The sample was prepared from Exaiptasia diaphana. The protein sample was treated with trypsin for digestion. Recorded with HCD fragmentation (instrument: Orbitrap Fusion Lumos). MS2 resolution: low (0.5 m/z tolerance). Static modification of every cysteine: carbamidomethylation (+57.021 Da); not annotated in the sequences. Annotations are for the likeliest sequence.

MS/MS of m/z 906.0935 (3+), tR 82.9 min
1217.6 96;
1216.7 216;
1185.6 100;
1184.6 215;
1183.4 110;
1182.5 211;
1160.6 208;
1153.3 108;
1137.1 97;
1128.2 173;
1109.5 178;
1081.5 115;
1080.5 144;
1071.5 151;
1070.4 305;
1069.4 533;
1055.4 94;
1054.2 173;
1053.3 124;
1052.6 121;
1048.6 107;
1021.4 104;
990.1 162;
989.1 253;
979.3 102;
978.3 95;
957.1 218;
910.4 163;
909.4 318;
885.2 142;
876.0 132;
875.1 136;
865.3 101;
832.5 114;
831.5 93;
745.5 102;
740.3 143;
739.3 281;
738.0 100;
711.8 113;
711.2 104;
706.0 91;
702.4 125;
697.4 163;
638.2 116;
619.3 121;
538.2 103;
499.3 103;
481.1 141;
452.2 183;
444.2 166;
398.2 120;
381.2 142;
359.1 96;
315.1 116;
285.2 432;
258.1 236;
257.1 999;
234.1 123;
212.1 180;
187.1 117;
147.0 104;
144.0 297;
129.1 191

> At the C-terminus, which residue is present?
Lysine [K].

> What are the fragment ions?
147.0: y1
187.1: b2
234.1: y2
315.1: b3
381.2: y3
444.2: b4
452.2: y4
638.2: y6
711.2: b12^2
739.3: y7
740.3: y7 isotope
831.5: y15^2
875.1: y16^2
909.4: y9
910.4: y9 isotope
1069.4: y10
1070.4: y10 isotope
1080.5: y19^2
1137.1: y20^2
1182.5: y11
1183.4: y11 isotope

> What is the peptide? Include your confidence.
ADQELTM[Oxidation]YSHDNIICGITSVAFSK (prob. 99%)

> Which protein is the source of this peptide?
Uncharacterized protein (A0A913XUB9), residues 257 to 280.

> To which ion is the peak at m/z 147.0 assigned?
The ion observed at m/z 147.0 is y1. It represents the last residue (K), charge 1+.

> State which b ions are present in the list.
b2, b3, b4 and b12.